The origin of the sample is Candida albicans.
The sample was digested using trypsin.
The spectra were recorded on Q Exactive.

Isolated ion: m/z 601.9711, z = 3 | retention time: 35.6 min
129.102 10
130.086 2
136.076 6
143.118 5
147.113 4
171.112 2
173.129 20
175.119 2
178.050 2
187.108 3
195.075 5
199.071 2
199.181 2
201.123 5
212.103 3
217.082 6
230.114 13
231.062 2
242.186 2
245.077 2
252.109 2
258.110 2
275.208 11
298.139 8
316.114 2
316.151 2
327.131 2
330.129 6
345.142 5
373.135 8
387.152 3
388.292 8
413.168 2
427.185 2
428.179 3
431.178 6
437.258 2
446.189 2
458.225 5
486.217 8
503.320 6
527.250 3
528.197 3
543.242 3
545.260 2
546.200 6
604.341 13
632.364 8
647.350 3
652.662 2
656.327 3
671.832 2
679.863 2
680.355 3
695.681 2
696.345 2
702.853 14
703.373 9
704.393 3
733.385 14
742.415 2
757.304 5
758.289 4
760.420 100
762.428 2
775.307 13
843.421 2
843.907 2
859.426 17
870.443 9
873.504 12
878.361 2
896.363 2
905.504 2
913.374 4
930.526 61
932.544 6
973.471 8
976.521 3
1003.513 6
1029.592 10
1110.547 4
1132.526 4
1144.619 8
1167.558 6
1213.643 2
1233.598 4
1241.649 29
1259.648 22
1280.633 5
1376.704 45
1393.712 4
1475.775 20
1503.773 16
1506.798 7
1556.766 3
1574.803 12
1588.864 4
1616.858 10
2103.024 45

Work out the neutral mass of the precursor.
Take the m/z, subtract 1.00728, multiply what remains by 3, and you get 1802.891 Da.

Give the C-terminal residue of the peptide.
K (lysine).

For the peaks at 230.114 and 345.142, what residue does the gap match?
The gap equals 115.028 and corresponds to aspartate (D), which has a residue mass of 115.027.

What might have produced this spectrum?
1. TQDTVDDVGIGAEDIKK, firm

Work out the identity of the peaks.
147.113 y1+, 275.208 y2+, 388.292 y3+, 503.320 y4+, 632.364 y5+, 760.420 y7+, 873.504 y8+, 437.258 y8++, 930.526 y9+, 1029.592 y10+, 1144.619 y11+, 1259.648 y12+, 679.863 y13++, 1574.803 y15+, 230.114 b2+, 345.142 b3+, 446.189 b4+, 545.260 b5+, 775.307 b7+, 129.102 y1-H2O+, 130.086 y1-NH3+, 742.415 y7-H2O+, 1241.649 y12-H2O+, 843.421 y16-NH3++, 212.103 b2-H2O+, 327.131 b3-H2O+, 428.179 b4-H2O+, 527.250 b5-H2O+, 757.304 b7-H2O+, 758.289 b7-NH3+, 143.118 internal GI-CO, 171.112 internal GI, 173.129 internal TV-CO, 199.071 internal DT-H2O, 201.123 internal TV, 217.082 internal DT, 231.062 internal DD, 242.186 internal IK, 245.077 internal ED, 258.110 internal GAE, 298.139 internal DTV-H2O, 316.114 internal AED, 316.151 internal DTV, 330.129 internal VDD, 373.135 internal GAED, 387.152 internal DDVG, 431.178 internal DTVD
Likely also present: VGDRGALGRTSGNYVIIIGHNPDENKTR, charge 5, m/z 602.72; its peaks: 175.119 y1+, 647.350 y5+, 859.426 y7+, 973.471 y8+, 1167.558 y10+, 1280.633 y11+, 1393.712 y12+, 1503.773 b15+, 1506.798 y13+, 1616.858 b16+